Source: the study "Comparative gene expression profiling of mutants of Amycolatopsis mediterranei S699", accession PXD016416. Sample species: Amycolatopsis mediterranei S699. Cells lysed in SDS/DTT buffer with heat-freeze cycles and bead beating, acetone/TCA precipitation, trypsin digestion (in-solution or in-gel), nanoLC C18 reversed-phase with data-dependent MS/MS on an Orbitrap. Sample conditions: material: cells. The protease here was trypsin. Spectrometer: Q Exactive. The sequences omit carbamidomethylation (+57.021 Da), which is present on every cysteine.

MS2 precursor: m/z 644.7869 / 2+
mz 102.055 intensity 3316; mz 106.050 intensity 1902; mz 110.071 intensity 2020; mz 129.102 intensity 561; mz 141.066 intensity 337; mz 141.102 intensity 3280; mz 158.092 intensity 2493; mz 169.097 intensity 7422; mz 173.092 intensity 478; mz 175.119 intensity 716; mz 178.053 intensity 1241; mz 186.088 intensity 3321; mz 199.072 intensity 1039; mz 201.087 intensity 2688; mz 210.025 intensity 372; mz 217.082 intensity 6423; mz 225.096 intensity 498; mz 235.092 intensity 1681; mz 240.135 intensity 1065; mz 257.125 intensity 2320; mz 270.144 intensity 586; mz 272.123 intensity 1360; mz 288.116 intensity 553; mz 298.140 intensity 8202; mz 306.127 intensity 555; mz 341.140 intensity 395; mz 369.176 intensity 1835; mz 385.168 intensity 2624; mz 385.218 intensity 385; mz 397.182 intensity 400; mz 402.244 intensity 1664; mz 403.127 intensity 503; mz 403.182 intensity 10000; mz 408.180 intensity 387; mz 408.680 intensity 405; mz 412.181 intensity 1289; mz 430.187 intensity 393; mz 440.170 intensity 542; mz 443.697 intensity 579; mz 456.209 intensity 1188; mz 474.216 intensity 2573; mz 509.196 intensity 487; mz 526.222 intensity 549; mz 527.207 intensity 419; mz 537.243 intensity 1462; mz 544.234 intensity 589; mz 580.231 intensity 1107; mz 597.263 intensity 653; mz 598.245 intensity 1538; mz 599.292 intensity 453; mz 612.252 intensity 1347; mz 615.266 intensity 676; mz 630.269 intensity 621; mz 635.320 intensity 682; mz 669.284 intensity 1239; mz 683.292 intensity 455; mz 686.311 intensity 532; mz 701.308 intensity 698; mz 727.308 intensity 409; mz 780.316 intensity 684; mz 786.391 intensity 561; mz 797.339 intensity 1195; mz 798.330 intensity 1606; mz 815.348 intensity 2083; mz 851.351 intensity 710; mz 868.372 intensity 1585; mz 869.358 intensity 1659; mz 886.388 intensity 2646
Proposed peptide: NAAGTEAAEAPAES (firm)
Elemental formula: C51H81N15O24
Calculated monoisotopic mass: 1287.5579 Da
Share of listed intensity explained: 78%
Cleavages seen: 10 of 13
Taxon: Amycolatopsis mediterranei
Precursor neutral mass: 1287.559 Da
Order not shown by the fragments: N1-A2, G4-E6
Fragment annotation: 102.055 imm. E; 106.050 y(1)+; 141.102 internal AP-CO; 158.092 a(2)+; 169.097 internal AP; 173.092 internal EA-CO; 186.088 b(2)+; 201.087 internal EA; 217.082 y(2)-H2O+; 235.092 y(2)+; 240.135 internal APA; 257.125 b(3)+; 272.123 internal EAA; 288.116 y(3)-H2O+; 298.140 internal EAP; 306.127 y(3)+; 369.176 internal AEAP; 385.168 y(4)-H2O+; 397.182 b(5)-H2O+; 403.182 y(4)+; 456.209 y(5)-H2O+; 474.216 y(5)+; 526.222 b(6)-H2O+; 527.207 b(6)-NH3+; 544.234 b(6)+; 597.263 b(7)-H2O+; 598.245 b(7)-NH3+; 615.266 b(7)+; 669.284 b(8)-NH3+; 686.311 b(8)+; 797.339 b(9)-H2O+; 798.330 b(9)-NH3+; 815.348 b(9)+; 868.372 b(10)-H2O+; 869.358 b(10)-NH3+; 886.388 b(10)+